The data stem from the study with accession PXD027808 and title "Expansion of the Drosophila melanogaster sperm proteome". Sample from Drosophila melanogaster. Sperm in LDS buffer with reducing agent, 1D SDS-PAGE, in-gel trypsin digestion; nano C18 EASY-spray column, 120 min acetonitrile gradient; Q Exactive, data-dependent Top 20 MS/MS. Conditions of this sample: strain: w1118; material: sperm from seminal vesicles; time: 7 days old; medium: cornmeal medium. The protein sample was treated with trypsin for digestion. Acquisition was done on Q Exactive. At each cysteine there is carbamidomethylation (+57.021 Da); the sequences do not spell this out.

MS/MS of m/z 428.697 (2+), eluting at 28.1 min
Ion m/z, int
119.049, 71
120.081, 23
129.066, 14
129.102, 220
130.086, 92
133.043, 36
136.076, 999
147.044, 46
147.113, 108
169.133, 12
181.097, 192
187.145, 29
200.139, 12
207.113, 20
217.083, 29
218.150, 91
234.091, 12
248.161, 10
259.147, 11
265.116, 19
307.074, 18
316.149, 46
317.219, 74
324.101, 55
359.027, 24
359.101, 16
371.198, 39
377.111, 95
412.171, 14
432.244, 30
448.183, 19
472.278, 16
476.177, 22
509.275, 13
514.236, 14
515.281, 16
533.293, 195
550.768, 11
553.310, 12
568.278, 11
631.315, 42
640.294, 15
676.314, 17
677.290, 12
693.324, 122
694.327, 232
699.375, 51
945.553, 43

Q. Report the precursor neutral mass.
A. 855.379 Da, from (m/z − 1.00728) × 2.

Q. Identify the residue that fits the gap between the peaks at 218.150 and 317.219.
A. A difference of 99.069 is observed; it matches valine (V), residue mass 99.068.

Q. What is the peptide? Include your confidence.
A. YCTDVAK
Chance of being right: 0.99

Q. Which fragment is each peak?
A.
| m/z | ion |
|---|---|
| 129.102 | y1-H2O |
| 130.086 | y1-NH3 |
| 133.043 | imm. C(cam) |
| 136.076 | imm. Y |
| 147.113 | y1 |
| 200.139 | y2-H2O |
| 217.083 | int(TD) |
| 218.150 | y2 |
| 316.149 | int(TDV) |
| 317.219 | y3 |
| 324.101 | b2 |
| 359.101 | int(CTD-H2O) |
| 377.111 | int(CTD) |
| 432.244 | y4 |
| 515.281 | y5-H2O |
| 533.293 | y5 |
| 693.324 | y6 |

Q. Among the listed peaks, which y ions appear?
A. y1, y2, y3, y4, y5 and y6.

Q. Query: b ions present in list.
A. b2.

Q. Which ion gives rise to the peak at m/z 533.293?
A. Assignment for m/z 533.293: y5, i.e. the last 5 residues (TDVAK), charge 1+.

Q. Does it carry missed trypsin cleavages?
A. Count: 0.